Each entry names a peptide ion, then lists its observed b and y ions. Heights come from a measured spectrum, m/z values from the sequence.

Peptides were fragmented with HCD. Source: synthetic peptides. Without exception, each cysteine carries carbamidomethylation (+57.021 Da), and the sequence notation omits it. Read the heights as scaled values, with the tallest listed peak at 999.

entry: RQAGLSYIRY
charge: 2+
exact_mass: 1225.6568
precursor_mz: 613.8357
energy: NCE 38
mass: [182.081, 285.167, 307.174, 338.182, 413.226, 451.266, 523.299, 526.310, 613.342, 614.330, 701.362, 776.405, 871.467, 889.489, 942.504, 1070.563]
rel_int: [120, 60, 30, 60, 40, 60, 160, 130, 390, 999, 100, 609, 170, 260, 270, 260]
annotation: ["y1", "b2", "b6++", "y2", "b4", "y3", "b9++", "b5", "b6", "y4", "y5", "b7", "y7", "b8", "y8", "y9"]

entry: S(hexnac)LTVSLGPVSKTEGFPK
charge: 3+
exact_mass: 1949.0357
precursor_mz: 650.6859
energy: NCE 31
mass: [147.113, 244.166, 448.255, 545.301, 573.811, 630.353, 673.869, 678.346, 723.404, 773.927, 861.456, 893.473, 1089.594, 1146.615, 1259.699, 1346.731]
rel_int: [70, 619, 50, 150, 160, 160, 480, 50, 230, 500, 60, 200, 500, 999, 210, 360]
annotation: ["y1", "y2", "y4", "y10++", "y11++", "y12++", "y13++", "y6", "y14++", "y15++", "b7", "y8", "y10", "y11", "y12", "y13"]

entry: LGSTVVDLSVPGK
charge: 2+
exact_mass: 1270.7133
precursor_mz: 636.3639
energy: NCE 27
mass: [147.113, 171.113, 204.134, 258.145, 301.187, 359.193, 400.255, 457.271, 458.261, 487.287, 557.329, 600.372, 672.356, 715.398, 785.440, 814.467, 913.535, 1014.583, 1101.615, 1158.636]
rel_int: [30, 110, 50, 70, 999, 40, 90, 10, 90, 80, 30, 80, 30, 240, 20, 509, 140, 50, 40, 70]
annotation: ["y1", "b2", "y2", "b3", "y3", "b4", "y4", "y9++", "b5", "y5", "b6", "y6", "b7", "y7", "b8", "y8", "y9", "y10", "y11", "y12"]

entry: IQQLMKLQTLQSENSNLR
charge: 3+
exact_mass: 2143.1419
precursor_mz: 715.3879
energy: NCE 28
mass: [175.119, 242.150, 370.208, 474.231, 483.293, 489.278, 542.813, 603.321, 614.333, 663.384, 732.363, 742.428, 765.915, 819.396, 831.436, 855.512, 887.978, 947.454, 952.007, 983.571, 1016.036, 1060.538, 1084.618, 1161.586, 1197.702, 1289.644, 1402.729]
rel_int: [108, 864, 270, 54, 135, 108, 108, 324, 108, 54, 243, 81, 162, 999, 378, 81, 378, 837, 918, 81, 54, 162, 162, 135, 81, 108, 81]
annotation: ["y1", "b2", "b3", "y8++", "b4", "y4", "b9++", "y5", "b5", "b11++", "y6", "b6", "y13++", "y7", "y14++", "b7", "y15++", "y8", "y16++", "b8", "y17++", "y9", "b9", "y10", "b10", "y11", "y12"]

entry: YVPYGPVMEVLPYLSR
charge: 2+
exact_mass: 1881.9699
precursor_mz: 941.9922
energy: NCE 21
mass: [263.139, 580.277, 635.351, 652.358, 748.435, 810.926, 847.504, 860.461, 976.546, 1107.587, 1248.633, 1303.708, 1360.729, 1523.793, 1620.845, 1621.833]
rel_int: [20, 20, 50, 10, 20, 999, 10, 10, 30, 20, 10, 40, 40, 10, 30, 30]
annotation: ["b2", "b5", "y5", "y11++", "y6", "y14++", "y7", "y15++", "y8", "y9", "b11", "y11", "y12", "y13", "y14", "b14"]

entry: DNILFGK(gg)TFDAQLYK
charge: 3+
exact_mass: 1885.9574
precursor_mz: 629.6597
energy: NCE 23
mass: [147.113, 230.077, 310.176, 343.161, 423.260, 442.729, 456.245, 493.253, 502.264, 551.319, 603.314, 614.322, 622.356, 633.312, 642.833, 660.335, 716.367, 737.383, 772.909, 789.402, 829.451, 884.451, 902.473, 985.499, 1003.521, 1284.658]
rel_int: [50, 669, 60, 410, 30, 50, 140, 60, 20, 30, 60, 60, 90, 10, 350, 10, 869, 200, 999, 10, 350, 140, 20, 150, 20, 20]
annotation: ["y1", "b2", "y2", "b3", "y3", "y7++", "b4", "y8++", "b8++", "y4", "b5", "y9++", "y5", "b10++", "y10++", "b6", "y11++", "y6", "y12++", "b13++", "y13++", "y7", "b7", "y8", "b8", "y10"]

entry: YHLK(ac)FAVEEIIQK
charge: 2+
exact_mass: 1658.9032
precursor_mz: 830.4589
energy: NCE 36
mass: [147.113, 275.171, 301.130, 388.255, 414.214, 584.319, 731.388, 802.425, 901.493, 1030.536, 1076.599, 1159.578, 1246.704]
rel_int: [180, 110, 999, 190, 410, 200, 90, 230, 190, 80, 90, 300, 80]
annotation: ["y1", "y2", "b2", "y3", "b3", "b4", "b5", "b6", "b7", "b8", "y9", "b9", "y10"]